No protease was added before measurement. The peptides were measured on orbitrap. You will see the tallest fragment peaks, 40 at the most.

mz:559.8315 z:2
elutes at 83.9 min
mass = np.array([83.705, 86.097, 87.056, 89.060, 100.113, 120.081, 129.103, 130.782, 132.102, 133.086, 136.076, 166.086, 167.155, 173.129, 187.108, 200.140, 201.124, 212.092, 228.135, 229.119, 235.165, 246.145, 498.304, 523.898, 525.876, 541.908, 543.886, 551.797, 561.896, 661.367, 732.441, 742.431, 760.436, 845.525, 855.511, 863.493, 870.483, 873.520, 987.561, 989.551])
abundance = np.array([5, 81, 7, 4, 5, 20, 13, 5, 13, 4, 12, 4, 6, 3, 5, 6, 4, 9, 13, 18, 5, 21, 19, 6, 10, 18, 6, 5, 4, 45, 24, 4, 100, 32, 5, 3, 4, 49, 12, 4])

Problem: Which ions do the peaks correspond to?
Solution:
132.102	y1 +L
246.145	y2 +N
498.304	b4
661.367	b5 +Y
760.436	b6 +V
873.520	b7 +I
987.561	b8 +N
228.135	y2-H2O
229.119	y2-NH3
742.431	b6-H2O
855.511	b7-H2O
732.441	a6
845.525	a7
86.097	Imm-L/I
87.056	Imm-N
136.076	Imm-Y

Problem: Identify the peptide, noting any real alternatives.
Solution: RILDYVINL (0.99)